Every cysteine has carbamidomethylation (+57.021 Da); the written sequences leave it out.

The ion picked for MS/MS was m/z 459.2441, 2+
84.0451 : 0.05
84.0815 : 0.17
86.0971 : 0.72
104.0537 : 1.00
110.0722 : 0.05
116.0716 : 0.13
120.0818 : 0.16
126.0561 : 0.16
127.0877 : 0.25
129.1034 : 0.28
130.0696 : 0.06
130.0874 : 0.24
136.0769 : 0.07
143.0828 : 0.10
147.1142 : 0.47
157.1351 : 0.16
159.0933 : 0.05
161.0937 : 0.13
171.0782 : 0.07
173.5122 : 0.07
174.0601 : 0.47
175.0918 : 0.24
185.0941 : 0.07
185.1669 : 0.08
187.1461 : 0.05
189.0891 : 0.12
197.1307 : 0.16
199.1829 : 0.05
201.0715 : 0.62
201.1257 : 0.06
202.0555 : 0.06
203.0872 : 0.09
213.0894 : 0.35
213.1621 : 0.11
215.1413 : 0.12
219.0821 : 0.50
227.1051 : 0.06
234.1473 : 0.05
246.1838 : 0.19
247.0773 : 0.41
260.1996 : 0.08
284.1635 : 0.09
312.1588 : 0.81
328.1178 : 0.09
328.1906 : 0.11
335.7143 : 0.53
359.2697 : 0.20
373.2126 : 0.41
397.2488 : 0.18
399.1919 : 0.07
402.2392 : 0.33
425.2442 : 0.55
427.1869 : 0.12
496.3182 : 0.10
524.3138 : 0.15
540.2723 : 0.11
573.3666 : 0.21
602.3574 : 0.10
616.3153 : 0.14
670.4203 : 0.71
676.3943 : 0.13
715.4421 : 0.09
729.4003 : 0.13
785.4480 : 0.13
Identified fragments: 147.1142 [y1]; 373.2126 [y3]; 616.3153 [y5]; 729.4003 [y6]; 189.0891 [b2]; 129.1034 [y1-H2O]; 130.0874 [y1-NH3]; 171.0782 [b2-H2O]; 284.1635 [b3-H2O]; 161.0937 [a2]; 84.0451 [immonium E-H2O]; 84.0815 [immonium K-NH3]; 86.0971 [immonium L/I]; 159.0933 [immonium W]
Candidate: STLGWPEK
Match confidence: high
Modified residues: none | Calculated mass: 916.4654 Da | Error: +8.9 ppm | Bonds covered: 4 of 7 | Protein: Valine--tRNA ligase, mitochondrial (VAS1, P07806) | Protein positions: 640-647 | Measured neutral mass: 916.474 Da | Specificity: one end was not made by the enzyme | Order taken from the database: S1-T2, G4-W5, P6-E7

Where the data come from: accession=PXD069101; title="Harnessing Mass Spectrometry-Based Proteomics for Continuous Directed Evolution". The sample originates from Saccharomyces cerevisiae. Conditions of this sample: method: nano C18 LC, Orbitrap Fusion DDA, label-free. The sample was digested using trypsin. Fragmentation type: HCD.